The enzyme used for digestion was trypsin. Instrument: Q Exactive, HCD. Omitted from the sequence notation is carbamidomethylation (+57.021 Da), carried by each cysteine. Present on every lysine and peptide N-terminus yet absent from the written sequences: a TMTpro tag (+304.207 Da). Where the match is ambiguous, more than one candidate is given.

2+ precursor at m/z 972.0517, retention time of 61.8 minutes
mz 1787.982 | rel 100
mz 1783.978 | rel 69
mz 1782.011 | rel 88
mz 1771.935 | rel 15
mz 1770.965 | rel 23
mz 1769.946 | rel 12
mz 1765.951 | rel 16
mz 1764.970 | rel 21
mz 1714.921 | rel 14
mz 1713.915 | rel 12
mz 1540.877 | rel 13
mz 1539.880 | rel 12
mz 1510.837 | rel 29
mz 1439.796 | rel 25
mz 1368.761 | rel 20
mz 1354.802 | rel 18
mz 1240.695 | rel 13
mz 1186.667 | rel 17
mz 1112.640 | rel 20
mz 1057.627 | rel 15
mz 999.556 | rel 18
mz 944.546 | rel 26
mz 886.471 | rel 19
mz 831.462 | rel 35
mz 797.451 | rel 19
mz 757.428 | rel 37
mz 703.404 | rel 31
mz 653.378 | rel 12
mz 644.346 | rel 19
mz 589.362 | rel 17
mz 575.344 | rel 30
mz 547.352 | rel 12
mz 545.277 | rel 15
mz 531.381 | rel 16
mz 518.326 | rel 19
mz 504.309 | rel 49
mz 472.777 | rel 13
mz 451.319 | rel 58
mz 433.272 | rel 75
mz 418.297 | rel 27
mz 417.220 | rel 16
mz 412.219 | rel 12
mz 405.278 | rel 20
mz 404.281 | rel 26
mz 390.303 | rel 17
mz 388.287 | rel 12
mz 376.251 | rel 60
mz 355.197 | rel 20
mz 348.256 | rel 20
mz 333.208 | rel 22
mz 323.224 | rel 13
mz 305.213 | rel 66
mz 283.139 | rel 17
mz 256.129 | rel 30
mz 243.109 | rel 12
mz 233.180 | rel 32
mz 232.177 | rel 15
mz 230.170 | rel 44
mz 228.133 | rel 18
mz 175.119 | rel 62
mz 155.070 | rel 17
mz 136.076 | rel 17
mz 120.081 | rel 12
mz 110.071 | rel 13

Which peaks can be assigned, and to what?
y1: 175.119
y3: 417.220
y4: 545.277
y5: 644.346
y6: 757.428
y7: 886.471
y8: 999.556
y9: 1112.640
y10: 1240.695
y11: 1368.761
y12: 1439.796
y13: 1510.837
b1: 433.272
b2: 504.309
b3: 575.344
b4: 703.404
b5: 831.462
b6: 944.546
b7: 1057.627
b8: 1186.667
a1: 405.278
a3: 547.352
tag ion: 305.213

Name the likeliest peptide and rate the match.
QAAQQLLEIVQNQR
Match confidence: almost certain

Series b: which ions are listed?
b1, b2, b3, b4, b5, b6, b7 and b8.

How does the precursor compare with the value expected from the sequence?
-1.7 ppm, based on a calculated m/z of 972.0533.

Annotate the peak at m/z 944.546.
The ion b6 accounts for m/z 944.546: the first 6 residues (QAAQQL), charge 1+.

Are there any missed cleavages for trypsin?
Zero.